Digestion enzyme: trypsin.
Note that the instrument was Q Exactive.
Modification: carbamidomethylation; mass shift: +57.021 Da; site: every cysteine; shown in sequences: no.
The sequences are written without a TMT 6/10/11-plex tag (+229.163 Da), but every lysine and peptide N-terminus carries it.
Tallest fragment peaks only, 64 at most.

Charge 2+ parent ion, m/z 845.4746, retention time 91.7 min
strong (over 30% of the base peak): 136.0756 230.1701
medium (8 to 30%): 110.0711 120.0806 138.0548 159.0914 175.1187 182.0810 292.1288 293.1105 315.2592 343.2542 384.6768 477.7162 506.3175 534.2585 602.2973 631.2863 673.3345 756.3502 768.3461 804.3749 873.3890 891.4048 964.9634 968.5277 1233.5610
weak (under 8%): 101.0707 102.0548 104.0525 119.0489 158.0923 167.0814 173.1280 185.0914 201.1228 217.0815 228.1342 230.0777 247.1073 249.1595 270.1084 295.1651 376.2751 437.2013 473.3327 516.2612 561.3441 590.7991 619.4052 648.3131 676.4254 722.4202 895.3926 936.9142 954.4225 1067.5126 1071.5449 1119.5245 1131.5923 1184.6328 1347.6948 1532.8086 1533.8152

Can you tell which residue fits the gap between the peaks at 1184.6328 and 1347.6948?
Spacing 163.0620 -> tyrosine (Y), residue mass 163.0633.

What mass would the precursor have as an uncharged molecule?
Taking the proton mass 1.00728 off the m/z and then multiplying by 2 gives 1688.935 Da.

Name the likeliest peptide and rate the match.
LYLGYEYVTALR [near certain]

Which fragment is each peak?
- 136.08: immonium Y
- 230.17: cleaved tag
- 175.12: y1
- 343.25: b1
- 315.26: a1
- 506.32: b2
- 968.53: b6
- 1347.69: y11
- 1071.54: y9
- 1184.63: y10
- 619.41: b3
- 158.09: y1-NH3
- 1131.59: b7
- 676.43: b4
- 722.42: y6
- 102.05: immonium E

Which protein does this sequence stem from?
Serotransferrin (INHCA, A0A8C0TKF4), residues 386 to 397 (not unique: other genes encoding it, 1).

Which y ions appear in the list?
y1, y6, y9, y10 and y11.

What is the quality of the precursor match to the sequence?
Expected m/z 845.4743; deviation +0.4 ppm.